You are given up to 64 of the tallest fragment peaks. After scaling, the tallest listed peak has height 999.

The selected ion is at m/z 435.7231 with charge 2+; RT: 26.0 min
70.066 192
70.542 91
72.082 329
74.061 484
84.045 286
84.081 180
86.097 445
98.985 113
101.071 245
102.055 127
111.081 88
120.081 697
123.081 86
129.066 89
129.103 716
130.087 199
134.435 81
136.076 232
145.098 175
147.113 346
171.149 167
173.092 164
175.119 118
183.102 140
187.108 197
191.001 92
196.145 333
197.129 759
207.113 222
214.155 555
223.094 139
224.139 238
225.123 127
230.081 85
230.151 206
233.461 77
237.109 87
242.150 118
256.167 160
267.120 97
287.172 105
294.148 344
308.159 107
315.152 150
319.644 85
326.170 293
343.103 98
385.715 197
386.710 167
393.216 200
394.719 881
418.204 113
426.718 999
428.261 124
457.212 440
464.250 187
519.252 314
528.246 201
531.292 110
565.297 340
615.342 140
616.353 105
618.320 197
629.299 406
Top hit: QLTAYM[Oxidation]K
How sure: confident
Mass error: -0.0 ppm
Intensity explained: 51%
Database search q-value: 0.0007
Protein match: Cytoplasmic dynein 1 heavy chain 1 (Dync1h1, Q9JHU4)
Organism: Mus musculus
Neutral mass: 869.432 Da
Assignments:
70.066 192 ?
70.542 91 ?
72.082 329 ?
74.061 484 immonium T
84.045 286 immonium Q-NH3
84.081 180 immonium K-NH3
86.097 445 immonium L/I
98.985 113 ?
101.071 245 a1
102.055 127 ?
111.081 88 ?
120.081 697 ?
123.081 86 ?
129.066 89 ?
129.103 716 y1-H2O
130.087 199 y1-NH3
134.435 81 ?
136.076 232 immonium Y
145.098 175 ?
147.113 346 y1
171.149 167 ?
173.092 164 ?
175.119 118 ?
183.102 140 ?
187.108 197 ?
191.001 92 ?
196.145 333 ?
197.129 759 ?
207.113 222 ?
214.155 555 a2
223.094 139 ?
224.139 238 b2-H2O
225.123 127 b2-NH3
230.081 85 ?
230.151 206 y2-CH4SO
233.461 77 ?
237.109 87 ?
242.150 118 b2
256.167 160 ?
267.120 97 ?
287.172 105 ?
294.148 344 y2
308.159 107 ?
315.152 150 y5²⁺
319.644 85 ?
326.170 293 b3-NH3
343.103 98 ?
385.715 197 ?
386.710 167 ?
393.216 200 y3-CH4SO
394.719 881 ?
418.204 113 ?
426.718 999 prec-H2O²⁺
428.261 124 ?
457.212 440 y3
464.250 187 y4-CH4SO
519.252 314 ?
528.246 201 y4
531.292 110 ?
565.297 340 y5-CH4SO
615.342 140 ?
616.353 105 ?
618.320 197 ?
629.299 406 y5

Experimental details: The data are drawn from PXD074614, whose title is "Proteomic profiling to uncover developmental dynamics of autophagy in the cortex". The sample was obtained from Mus musculus. The sample: material: cortical synaptosomes; genotype: wild type; time: postnatal day 5. Digestion was done with trypsin. Instrument | Q Exactive.